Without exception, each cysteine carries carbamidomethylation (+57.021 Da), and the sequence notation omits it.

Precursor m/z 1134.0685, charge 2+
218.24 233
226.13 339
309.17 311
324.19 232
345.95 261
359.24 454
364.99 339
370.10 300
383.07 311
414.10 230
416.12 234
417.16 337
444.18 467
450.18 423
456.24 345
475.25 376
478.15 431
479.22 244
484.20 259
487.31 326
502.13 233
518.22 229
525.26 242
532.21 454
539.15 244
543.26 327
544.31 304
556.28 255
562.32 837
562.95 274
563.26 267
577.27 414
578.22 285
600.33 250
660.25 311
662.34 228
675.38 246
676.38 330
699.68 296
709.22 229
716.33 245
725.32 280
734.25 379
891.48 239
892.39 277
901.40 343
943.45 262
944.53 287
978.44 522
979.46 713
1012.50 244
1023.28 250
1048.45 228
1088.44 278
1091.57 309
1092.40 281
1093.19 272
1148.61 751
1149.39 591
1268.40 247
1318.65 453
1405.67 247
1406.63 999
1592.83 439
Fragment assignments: 218.24 y2, 475.25 y5, 562.32 y6, 675.38 y7, 891.48 y9, 978.44 y10, 1091.57 y11, 1148.61 y12, 1318.65 y14, 660.25 y14^2+, 1405.67 y15, 359.24 b3, 676.38 b6, 1592.83 b16, 370.10 y4-18
Candidates:
1) VVCM(ox)GLGESGIGISSEISSVAAK (99%)
Mods: oxidation on M4
Molecular formula: C94H163N25O35S2
Error: +1.7 ppm
Species: Trichodesmium erythraeum

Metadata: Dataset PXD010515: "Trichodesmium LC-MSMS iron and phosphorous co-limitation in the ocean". The sample material stems from Trichodesmium erythraeum IMS101. The enzyme used for digestion was trypsin. Measurements were performed with Orbitrap Fusion as the instrument. Fragments were measured at unit resolution, so match them within 0.5 m/z.